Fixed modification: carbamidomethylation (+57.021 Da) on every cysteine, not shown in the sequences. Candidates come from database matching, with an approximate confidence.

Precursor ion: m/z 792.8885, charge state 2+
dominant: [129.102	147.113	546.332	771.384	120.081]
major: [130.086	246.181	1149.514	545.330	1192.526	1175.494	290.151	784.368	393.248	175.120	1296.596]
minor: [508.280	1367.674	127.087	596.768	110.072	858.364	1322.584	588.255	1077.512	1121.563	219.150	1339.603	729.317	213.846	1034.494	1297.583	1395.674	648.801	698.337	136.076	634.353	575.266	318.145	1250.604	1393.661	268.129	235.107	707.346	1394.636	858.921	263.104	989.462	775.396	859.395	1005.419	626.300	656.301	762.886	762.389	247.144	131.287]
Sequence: K[Carbamyl]YEGGREVDDFVK
Posterior probability: 0.85
Also possible: anything else (prob. 0.15)
Mods: carbamylation on K1; Elemental formula: C69H105N19O24; Calculated monoisotopic mass: 1583.7580 Da; Cleavages seen: 7 of 12; Neutral mass: 1583.762 Da; Order not shown by the fragments: G4-D9
Ion assignments: y1-18 at 129.10; y1 at 147.11; Imm-F at 120.08; y1-17 at 130.09; y2 at 246.18; b10 at 1192.53; b10-17 at 1175.49; prec-17^2 at 784.37; y3 at 393.25; y4 at 508.28; b10^2 at 596.77; b11-17 at 1322.58; b10-17^2 at 588.26; b9 at 1077.51; y10 at 1121.56; internal-FV-28 at 219.15; b11 at 1339.60; y12-18 at 1395.67; y12-18^2 at 698.34; Imm-Y at 136.08; b2-17 at 318.15; y11 at 1250.60; internal-DF-28 at 235.11; y12^2 at 707.35; internal-DF at 263.10; internal-FV at 247.14

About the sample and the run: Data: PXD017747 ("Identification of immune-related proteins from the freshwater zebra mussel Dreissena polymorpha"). The analysed material came from Dreissena polymorpha. enzyme=trypsin. The mass spectrometer used for acquisition was Q Exactive HF.